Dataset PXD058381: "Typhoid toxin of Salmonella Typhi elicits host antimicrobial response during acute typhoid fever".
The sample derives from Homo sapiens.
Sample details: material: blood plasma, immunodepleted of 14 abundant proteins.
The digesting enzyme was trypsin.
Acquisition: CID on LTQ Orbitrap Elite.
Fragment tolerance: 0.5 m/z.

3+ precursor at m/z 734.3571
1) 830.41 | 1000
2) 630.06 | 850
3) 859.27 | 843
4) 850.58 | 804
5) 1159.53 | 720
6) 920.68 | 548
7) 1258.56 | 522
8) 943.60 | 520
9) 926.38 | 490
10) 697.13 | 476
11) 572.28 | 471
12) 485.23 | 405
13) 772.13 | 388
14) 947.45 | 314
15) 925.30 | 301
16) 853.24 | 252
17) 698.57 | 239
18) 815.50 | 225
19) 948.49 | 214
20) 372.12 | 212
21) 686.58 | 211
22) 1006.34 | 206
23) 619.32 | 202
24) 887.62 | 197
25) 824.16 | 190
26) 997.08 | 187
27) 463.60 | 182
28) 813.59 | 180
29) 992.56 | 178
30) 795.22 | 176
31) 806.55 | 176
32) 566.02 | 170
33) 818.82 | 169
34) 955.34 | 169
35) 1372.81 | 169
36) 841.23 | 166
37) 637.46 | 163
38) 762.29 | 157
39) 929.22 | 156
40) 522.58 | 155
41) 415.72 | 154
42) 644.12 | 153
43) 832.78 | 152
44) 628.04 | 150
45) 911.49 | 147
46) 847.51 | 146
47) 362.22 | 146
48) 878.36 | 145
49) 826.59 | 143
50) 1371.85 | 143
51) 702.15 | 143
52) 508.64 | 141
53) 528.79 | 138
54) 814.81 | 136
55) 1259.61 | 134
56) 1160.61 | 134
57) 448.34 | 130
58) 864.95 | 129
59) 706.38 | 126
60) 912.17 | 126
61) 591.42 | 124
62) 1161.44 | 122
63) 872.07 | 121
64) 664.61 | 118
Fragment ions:
y3	362.22
y8	830.41
y8(2+)	415.72
y9	943.60
y12(2+)	628.04
y16(2+)	859.27
b3	372.12
b4	485.23
b8	947.45
b10	1159.53
b11	1258.56
b11(2+)	630.06
b12(2+)	686.58
b14(2+)	772.13
b17(2+)	920.68
b17-H2O(2+)	911.49
b5 or y5	572.28
b15-H2O(2+) or y15-H2O(2+)	806.55
b15(2+) or y15(2+)	815.50
b8 isotope	948.49
b10 isotope	1160.61
b11 isotope	1259.61
Rank 1: C[Pyro-carbamidomethyl]VEISC[Carbamidomethyl]KSPDVINGSPISQK, probability 70%
Measured neutral mass: 2200.049 Da